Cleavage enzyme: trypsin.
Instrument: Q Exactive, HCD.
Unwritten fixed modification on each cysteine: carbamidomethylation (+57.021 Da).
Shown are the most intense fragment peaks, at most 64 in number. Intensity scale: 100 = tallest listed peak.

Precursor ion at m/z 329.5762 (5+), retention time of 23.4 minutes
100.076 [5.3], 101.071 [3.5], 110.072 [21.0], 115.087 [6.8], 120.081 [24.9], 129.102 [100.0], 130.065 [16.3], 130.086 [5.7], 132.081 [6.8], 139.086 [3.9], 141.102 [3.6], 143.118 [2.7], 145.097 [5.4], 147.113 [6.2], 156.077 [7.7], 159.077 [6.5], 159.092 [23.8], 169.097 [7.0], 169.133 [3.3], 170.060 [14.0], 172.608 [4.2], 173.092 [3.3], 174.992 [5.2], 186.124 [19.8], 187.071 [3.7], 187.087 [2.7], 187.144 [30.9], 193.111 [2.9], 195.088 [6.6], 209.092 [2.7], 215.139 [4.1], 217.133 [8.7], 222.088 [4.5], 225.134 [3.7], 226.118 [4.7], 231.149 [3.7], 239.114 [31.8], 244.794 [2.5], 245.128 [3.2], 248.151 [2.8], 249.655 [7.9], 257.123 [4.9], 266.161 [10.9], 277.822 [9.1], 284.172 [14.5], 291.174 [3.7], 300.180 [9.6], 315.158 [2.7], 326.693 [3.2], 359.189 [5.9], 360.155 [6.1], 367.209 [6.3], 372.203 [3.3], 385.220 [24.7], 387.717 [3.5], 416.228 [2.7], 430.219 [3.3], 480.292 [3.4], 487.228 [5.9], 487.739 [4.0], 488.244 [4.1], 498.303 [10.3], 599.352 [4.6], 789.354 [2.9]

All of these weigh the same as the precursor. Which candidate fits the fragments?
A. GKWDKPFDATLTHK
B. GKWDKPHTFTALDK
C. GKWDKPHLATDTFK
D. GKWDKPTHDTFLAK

A
Count the b and y ions that match: 12 for A, 4 for B, 4 for C and 6 for D.

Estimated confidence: 0.99
Peak annotations: immonium H (110.07) | immonium F (120.08) | y1-18 (129.10) | y1-17 (130.09) | y1 (147.11) | immonium W (159.09) | b2-17 (169.10) | b2 (186.12) | y3^2 (193.11) | y4^2 (249.66) | y2-18 (266.16) | y2 (284.17) | y5-18^2 (291.17) | y5^2 (300.18) | y6-18^2 (326.69) | internal-PFD (360.16) | y3-18 (367.21) | b3 (372.20) | y3 (385.22) | y4-18 (480.29) | b4 (487.23) | b8^2 (487.74) | b8^2 isotope (488.24) | y4 (498.30) | y5 (599.35)